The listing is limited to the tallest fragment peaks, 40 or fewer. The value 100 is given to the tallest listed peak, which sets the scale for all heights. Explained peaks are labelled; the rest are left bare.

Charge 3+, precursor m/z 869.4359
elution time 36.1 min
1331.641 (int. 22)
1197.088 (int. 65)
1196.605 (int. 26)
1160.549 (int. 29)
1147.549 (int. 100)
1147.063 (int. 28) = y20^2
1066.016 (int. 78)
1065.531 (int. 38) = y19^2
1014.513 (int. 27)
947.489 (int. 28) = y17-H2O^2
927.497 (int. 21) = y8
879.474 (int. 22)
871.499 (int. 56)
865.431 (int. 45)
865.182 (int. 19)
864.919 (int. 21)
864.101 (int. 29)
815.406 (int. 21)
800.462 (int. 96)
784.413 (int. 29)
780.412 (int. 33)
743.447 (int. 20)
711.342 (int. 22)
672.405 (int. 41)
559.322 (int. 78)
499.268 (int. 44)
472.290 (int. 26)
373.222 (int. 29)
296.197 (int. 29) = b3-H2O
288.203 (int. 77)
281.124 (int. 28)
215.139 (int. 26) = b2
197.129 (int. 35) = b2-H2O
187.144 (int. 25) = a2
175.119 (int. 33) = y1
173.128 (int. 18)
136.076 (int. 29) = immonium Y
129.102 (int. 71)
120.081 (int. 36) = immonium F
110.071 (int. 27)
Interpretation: ITVYCDDEEDALALKKYFGGTVR (60%); another sequence or form (40%)
Neutral mass: 2605.286 Da

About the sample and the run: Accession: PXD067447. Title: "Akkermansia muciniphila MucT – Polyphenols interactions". The sample is from Akkermansia muciniphila ATCC BAA-835. Experimental condition: strain: MucT (ATCC BAA-835); material: cells; medium: basal medium; treatment: vehicle control; time: 21 h. Digestion enzyme: trypsin. Acquisition: HCD on Orbitrap Exploris 480.